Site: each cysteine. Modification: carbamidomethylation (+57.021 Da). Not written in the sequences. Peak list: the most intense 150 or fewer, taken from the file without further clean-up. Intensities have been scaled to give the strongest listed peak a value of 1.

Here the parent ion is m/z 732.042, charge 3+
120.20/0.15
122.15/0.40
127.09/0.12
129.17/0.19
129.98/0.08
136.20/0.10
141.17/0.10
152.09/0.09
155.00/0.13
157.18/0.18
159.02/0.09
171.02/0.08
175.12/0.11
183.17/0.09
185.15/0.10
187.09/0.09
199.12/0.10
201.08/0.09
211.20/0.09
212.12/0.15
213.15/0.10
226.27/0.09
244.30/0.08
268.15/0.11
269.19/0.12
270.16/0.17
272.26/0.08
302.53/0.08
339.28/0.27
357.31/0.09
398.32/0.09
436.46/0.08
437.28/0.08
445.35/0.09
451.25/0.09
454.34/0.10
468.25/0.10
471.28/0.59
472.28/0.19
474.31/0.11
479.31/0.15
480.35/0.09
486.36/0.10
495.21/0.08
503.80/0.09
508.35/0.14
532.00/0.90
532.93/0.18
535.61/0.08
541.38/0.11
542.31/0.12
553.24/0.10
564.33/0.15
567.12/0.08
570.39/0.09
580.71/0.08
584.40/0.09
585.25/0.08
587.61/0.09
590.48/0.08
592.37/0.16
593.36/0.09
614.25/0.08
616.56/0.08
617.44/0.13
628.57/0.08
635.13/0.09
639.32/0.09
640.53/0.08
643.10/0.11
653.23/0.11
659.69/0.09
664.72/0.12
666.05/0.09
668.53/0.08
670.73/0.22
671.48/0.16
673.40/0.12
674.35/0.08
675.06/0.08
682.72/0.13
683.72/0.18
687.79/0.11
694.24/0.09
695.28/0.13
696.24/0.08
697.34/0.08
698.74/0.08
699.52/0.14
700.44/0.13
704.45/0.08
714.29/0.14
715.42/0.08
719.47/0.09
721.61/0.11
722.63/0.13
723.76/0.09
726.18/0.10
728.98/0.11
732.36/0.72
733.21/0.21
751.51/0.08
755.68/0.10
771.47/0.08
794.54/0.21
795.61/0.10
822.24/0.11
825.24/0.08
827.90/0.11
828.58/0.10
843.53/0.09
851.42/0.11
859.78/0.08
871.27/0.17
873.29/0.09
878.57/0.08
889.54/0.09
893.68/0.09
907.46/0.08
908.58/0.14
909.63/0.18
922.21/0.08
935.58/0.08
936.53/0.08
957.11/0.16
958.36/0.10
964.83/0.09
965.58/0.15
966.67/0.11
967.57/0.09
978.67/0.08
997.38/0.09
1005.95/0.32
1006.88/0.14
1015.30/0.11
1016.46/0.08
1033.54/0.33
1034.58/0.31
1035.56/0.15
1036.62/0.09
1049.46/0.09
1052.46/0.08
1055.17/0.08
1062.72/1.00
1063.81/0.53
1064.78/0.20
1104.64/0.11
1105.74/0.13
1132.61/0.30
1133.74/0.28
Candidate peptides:
  RLS(ph)PPGGSGSGVPGGGPLLPAAGR [50%]
  RLSPPGGS(ph)GSGVPGGGPLLPAAGR [45%]
The doubt is over which residue is modified.
Protein match: Neuroligin-2 (NLGN2, Q8NFZ4); Position in protein: 711-734; Species: Homo sapiens; Precursor neutral mass: 2193.104 Da
Annotated peaks under the best match:
1062.72  y12
532.00  y12++
471.28  y5
1063.81  y12 isotope
1033.54  b11
1132.61  b12
339.28  b3-H3PO4
794.54  y8
129.17  a1
472.28  y5 isotope
157.18  y1-H2O
270.16  b2
965.58  y11
908.58  y10
175.12  y1
966.67  y11 isotope
454.34  y5-NH3
795.61  y8 isotope
584.40  y6
889.54  b9
567.12  b12++
590.48  b6-H3PO4
436.46  b4-H3PO4
935.58  b11-H3PO4
437.28  b3

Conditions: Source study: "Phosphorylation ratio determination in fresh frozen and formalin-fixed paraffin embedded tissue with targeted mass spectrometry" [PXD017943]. Sample species: Homo sapiens. Conditions of this sample: material: formalin-fixed paraffin-embedded brain tissue; clinical group: normal brain. The instrument was Orbitrap Fusion Lumos. Low-resolution MS/MS; allow 0.5 m/z on fragment masses.